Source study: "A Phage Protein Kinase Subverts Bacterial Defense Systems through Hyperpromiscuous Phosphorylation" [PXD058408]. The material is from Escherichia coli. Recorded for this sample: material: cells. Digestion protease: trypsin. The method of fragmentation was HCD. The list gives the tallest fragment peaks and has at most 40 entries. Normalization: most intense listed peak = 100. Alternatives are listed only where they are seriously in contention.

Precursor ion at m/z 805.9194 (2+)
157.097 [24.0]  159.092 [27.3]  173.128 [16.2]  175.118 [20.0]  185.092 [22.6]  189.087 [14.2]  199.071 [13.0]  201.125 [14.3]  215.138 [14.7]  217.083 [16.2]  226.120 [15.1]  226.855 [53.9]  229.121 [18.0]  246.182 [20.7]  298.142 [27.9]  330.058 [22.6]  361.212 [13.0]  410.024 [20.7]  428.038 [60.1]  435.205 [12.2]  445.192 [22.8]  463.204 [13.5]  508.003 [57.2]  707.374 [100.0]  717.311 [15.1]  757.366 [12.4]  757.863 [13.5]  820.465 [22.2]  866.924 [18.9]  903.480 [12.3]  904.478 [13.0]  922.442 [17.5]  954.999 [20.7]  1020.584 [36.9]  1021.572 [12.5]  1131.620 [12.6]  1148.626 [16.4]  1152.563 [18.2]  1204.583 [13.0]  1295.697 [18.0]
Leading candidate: SPMFQSLLPQYATK
Assignment confidence: 90%
Modifications: none
Elemental formula: C74H115N17O21S
Share of listed intensity explained: 33%
Bond coverage: 6 of 13
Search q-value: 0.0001
Precursor neutral mass: 1609.824 Da
Fragment assignments: 157.097 (a2) | 185.092 (b2) | 435.205 (a4) | 445.192 (b4-18) | 463.204 (b4) | 707.374 (y6) | 820.465 (y7) | 1020.584 (y9) | 1131.620 (y10-17) | 1148.626 (y10) | 1295.697 (y11)